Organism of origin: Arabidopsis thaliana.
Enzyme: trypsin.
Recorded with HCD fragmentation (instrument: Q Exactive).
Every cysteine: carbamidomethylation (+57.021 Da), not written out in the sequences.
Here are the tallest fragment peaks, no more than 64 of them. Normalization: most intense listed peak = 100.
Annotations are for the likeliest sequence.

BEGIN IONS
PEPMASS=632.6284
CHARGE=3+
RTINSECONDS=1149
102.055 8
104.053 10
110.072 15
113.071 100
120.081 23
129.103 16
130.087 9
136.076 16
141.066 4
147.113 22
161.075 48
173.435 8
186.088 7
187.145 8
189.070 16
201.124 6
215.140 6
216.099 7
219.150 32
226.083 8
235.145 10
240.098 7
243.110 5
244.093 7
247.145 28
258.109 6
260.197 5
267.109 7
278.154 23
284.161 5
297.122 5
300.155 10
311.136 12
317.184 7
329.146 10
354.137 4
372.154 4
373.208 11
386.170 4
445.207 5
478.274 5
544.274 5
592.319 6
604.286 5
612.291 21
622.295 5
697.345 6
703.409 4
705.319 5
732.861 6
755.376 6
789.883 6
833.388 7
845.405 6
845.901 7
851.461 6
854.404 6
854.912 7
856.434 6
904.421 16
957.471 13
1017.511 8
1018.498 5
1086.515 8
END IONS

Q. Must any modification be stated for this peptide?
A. No modification to report.

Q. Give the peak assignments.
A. y1 +K at 147.11, y2 +M at 278.15, y4 +SI at 478.27, y5 +N at 592.32, y6 +Y at 755.38, y8 +TT at 957.47, y9 +E at 1086.52, y10^2 +H at 612.29, y12^2 +GI at 697.35, y13^2 +A at 732.86, y14^2 +N at 789.88, y15^2 +E at 854.40, b2 +GM at 189.07, y1-H2O at 129.10, y1-NH3 at 130.09, y15-H2O^2 at 845.41, a2 at 161.08, int NAG at 243.11, int ENAG at 372.15, Imm-E at 102.06, Imm-M at 104.05, Imm-H at 110.07, Imm-Y at 136.08, y15-H2O^2 iso1 at 845.90, y15^2 iso1 at 854.91

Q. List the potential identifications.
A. GMENAGIHETTYNSIMK, probability 0.99

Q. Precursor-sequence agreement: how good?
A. The theoretical m/z is 632.6257, which gives an error of +4.2 ppm.

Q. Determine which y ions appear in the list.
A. y1, y2, y4, y5, y6, y8, y9, y10, y12, y13, y14 and y15.

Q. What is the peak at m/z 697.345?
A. What appears at m/z 697.345 is y12^2, namely the last 12 residues (GIHETTYNSIMK), charge 2+.

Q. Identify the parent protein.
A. Actin-1 (ACT1, P0CJ46), residues 270 to 286 (other genes whose proteins hold it: 1).